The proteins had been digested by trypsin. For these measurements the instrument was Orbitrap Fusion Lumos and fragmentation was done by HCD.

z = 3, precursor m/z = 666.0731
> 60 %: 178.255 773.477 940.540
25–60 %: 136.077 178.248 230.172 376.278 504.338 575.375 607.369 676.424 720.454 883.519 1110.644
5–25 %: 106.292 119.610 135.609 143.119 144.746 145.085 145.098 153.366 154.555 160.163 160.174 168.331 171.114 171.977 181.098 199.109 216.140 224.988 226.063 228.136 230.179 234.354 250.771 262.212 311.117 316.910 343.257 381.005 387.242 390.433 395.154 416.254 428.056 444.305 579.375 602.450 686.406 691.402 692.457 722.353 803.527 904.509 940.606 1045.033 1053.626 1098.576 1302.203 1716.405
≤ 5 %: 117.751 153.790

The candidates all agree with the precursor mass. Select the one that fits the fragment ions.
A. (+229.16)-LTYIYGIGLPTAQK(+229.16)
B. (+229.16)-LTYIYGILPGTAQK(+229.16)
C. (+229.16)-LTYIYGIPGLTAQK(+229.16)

The answer is A, (+229.16)-LTYIYGIGLPTAQK(+229.16). Series b and y, matched ions: 14 for A, 11 for B and 11 for C.

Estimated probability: 99%
Fragment annotation: 376.278 is y1 +K(+229.16), 504.338 is y2 +Q, 575.375 is y3 +A, 676.424 is y4 +T, 773.477 is y5 +P, 387.242 is y5++, 343.257 is b1 +(+229.16)-L, 444.305 is b2 +T, 607.369 is b3 +Y, 720.454 is b4 +I, 883.519 is b5 +Y, 940.540 is b6 +G, 1053.626 is b7 +I, 1110.644 is b8 +G, 579.375 is a3, 692.457 is a4, 143.119 is internal GI-CO, 171.114 is internal GI, 181.098 is internal PT-H2O, 199.109 is internal PT, 228.136 is internal GIG, 136.077 is imm Y, 230.172 is intact tag